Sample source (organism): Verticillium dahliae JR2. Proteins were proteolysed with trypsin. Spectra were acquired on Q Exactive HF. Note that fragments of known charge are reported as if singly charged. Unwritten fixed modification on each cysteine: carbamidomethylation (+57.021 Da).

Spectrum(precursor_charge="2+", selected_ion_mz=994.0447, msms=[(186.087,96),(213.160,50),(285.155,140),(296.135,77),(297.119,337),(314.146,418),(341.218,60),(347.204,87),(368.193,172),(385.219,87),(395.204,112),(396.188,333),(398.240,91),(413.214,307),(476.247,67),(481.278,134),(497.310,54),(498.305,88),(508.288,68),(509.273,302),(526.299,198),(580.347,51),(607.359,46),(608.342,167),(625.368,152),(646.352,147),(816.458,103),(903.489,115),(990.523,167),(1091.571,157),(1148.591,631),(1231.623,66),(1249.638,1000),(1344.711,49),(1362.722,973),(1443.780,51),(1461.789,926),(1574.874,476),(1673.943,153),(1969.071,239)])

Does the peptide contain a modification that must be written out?
No modification to report.

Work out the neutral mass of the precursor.
The m/z less the proton mass (1.00728), all multiplied by 2, is 1986.075 Da.

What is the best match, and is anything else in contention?
QGQVIVITGTSSGIGIETAR, 0.99

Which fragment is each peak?
186.09 is b2 | 213.16 is internal-VI | 285.16 is internal-GQV | 296.14 is b3-H2O | 297.12 is b3-NH3 | 314.15 is b3 | 341.22 is internal-QVI | 347.20 is y3 | 385.22 is a4 | 395.20 is b4-H2O | 396.19 is b4-NH3 | 398.24 is internal-GQVI | 413.21 is b4 | 476.25 is y4 | 498.31 is a5 | 508.29 is b5-H2O | 509.27 is b5-NH3 | 526.30 is b5 | 607.36 is b6-H2O | 608.34 is b6-NH3 | 625.37 is b6 | 646.35 is y6 | 816.46 is y8 | 903.49 is y9 | 990.52 is y10 | 1091.57 is y11 | 1148.59 is y12 | 1231.62 is y13-H2O | 1249.64 is y13 | 1344.71 is y14-H2O | 1362.72 is y14 | 1443.78 is y15-H2O | 1461.79 is y15 | 1574.87 is y16 | 1673.94 is y17

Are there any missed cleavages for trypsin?
Missed sites: 0.

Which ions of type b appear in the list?
b2, b3, b4, b5 and b6.